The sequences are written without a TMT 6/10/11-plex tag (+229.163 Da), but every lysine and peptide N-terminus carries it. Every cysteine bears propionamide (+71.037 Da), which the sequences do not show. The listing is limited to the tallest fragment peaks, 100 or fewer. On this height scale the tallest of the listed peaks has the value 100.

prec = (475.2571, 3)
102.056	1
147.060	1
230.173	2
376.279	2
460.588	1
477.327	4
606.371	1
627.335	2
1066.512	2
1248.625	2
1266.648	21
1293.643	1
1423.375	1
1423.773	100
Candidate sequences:
* ERECETK: 0.90
Molecular formula: C53[13C]8H104N14[15N]2O20S
Intensity explained: 9%
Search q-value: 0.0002
Protein's organism: Mus musculus
Residues whose order the peaks leave open: E1-C4
Peaks accounted for:
376.28	y1
477.33	y2
606.37	y3
627.34	b3-NH3
102.06	immonium E
230.17	tag ion

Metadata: Sample species: Mus musculus. The sample: material: brain myelin; mixed conditions: wild type and FA2H knockout at 6, 13 and 17 months. The enzyme used for digestion was trypsin. The data come from LTQ Orbitrap Velos. Note that fragments of known charge are reported as if singly charged.